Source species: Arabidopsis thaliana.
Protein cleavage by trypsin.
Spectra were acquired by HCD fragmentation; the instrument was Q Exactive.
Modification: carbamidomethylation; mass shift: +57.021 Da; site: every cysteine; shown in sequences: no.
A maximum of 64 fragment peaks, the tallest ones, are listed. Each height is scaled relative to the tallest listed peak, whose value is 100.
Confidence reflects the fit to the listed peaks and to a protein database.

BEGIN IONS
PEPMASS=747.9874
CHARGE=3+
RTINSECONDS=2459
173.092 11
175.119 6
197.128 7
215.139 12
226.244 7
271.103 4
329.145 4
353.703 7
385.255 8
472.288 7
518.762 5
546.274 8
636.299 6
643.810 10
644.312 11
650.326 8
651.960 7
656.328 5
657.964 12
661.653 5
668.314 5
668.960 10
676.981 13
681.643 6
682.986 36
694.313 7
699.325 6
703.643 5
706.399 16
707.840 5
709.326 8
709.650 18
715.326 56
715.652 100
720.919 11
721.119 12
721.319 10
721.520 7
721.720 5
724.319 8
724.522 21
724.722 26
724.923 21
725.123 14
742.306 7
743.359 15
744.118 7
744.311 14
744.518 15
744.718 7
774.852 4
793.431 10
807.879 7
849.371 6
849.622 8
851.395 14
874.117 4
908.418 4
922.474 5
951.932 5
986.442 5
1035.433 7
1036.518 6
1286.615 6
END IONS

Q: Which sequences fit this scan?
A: TAS[+79.9663]SNSEAQSYNESPHSPLR
Chance of being right: 85%
Not ruled out: TASS[+79.9663]NSEAQSYNESPHSPLR (confidence 10%)

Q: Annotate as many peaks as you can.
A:
715.33,p-H3PO4^3+
706.40,y6
743.36,y13^2+
851.40,y15^2+
173.09,b2
644.31,y11^2+ M+1
793.43,y7
643.81,y11^2+
385.26,y3
742.31,p-NH3^3+
1035.43,y18^2+
472.29,y4
807.88,y14^2+
353.70,y6^2+
175.12,y1
1286.62,y11
1036.52,y9
699.33,y12-NH3^2+
707.84,y12^2+
951.93,y17^2+
922.47,y8
986.44,y18-H3PO4^2+
518.76,y9^2+
329.15,b4-H3PO4
908.42,y16^2+